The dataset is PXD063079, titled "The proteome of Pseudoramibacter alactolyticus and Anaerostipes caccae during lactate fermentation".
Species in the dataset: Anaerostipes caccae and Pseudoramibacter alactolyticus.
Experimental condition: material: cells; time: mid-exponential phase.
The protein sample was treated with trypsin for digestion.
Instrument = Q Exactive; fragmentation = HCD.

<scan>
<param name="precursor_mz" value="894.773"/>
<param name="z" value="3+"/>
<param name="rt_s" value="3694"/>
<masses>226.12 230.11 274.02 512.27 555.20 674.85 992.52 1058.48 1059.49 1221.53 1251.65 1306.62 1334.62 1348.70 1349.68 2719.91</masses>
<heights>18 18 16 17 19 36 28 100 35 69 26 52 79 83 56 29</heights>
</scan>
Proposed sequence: VRIEEGGDSDYLPGAMIDVLEFEK
Estimated confidence: toss-up, 60%
Fragment ions: 226.12 [int(PGA)], 674.85 [y12(2+)], 992.52 [y8], 1058.48 [b10], 1221.53 [b11], 1251.65 [y11], 1306.62 [a12], 1334.62 [b12], 1348.70 [y12]